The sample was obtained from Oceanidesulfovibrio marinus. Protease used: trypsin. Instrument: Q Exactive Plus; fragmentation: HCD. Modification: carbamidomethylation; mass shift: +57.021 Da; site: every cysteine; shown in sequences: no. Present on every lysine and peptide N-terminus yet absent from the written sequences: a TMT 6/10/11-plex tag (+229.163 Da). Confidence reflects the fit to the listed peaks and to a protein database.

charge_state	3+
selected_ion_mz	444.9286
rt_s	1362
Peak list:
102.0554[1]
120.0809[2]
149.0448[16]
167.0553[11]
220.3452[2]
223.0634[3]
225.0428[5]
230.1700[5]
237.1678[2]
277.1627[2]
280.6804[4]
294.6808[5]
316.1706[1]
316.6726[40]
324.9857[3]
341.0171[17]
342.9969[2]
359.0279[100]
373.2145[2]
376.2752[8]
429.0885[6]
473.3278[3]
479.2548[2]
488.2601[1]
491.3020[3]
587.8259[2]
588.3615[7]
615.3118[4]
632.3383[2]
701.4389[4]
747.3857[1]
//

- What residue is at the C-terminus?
  K, lysine.

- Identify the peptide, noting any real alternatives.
  RMDIPDK
Confidence in the match: high

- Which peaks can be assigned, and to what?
  m/z 376.2752: y1
m/z 491.3020: y2
m/z 294.6808: y3(2+)
m/z 701.4389: y4
m/z 632.3383: b3
m/z 316.6726: b3(2+)
m/z 373.2145: b4(2+)
m/z 479.2548: b6(2+)
m/z 615.3118: b3-NH3
m/z 230.1700: cleaved tag

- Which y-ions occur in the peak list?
  y1, y2, y3 and y4.

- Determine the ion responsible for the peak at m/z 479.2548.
  The ion at m/z 479.2548 is b6(2+), corresponding to the first 6 residues (RMDIPD), charge 2+.